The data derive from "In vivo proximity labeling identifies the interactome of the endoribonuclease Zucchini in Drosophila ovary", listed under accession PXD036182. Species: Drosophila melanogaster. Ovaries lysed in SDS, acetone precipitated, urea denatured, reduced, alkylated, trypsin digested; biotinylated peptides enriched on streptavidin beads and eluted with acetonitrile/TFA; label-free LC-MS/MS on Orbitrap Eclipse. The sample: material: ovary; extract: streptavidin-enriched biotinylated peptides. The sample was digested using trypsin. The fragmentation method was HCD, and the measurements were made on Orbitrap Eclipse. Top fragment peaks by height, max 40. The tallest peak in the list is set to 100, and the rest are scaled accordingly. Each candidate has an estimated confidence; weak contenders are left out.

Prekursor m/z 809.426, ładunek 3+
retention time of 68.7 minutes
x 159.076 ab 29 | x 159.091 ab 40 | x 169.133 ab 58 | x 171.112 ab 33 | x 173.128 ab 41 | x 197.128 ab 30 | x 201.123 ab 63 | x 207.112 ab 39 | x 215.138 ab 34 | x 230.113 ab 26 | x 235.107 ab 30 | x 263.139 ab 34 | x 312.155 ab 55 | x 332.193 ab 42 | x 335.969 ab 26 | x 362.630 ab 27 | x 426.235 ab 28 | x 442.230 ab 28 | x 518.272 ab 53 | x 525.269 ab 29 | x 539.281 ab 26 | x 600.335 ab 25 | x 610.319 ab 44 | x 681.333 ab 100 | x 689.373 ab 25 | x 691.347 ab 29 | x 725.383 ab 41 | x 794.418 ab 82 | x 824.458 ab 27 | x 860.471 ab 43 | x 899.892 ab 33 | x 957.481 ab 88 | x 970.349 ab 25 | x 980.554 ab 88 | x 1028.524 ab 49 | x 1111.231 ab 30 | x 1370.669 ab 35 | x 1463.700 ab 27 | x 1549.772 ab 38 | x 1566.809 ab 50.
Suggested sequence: SALSTTSIVPVDLNAYLYWNAK, probable, 90%
Modified residues: none
Chemical formula: C112H172N26O34
Calculated monoisotopic mass: 2425.2529 Da
Share of listed intensity explained: 59%
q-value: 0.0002
Identified fragments: 332.193 (y3+ +NAK), 518.272 (y4+ +W), 681.333 (y5+ +Y), 794.418 (y6+ +L), 957.481 (y7+ +Y), 1028.524 (y8+ +A), 1370.669 (y11+ +DLN), 159.076 (b2+ +SA), 860.471 (b9+), 201.123 (y2-NH3+), 1549.772 (y13-NH3+), 442.230 (b5-H2O+), 169.133 (internal VP-CO), 197.128 (internal VP), 207.112 (internal AY-CO), 235.107 (internal AY), 312.155 (internal PVD), 539.281 (internal PVDLN), 610.319 (internal PVDLNA), 159.091 (immonium W)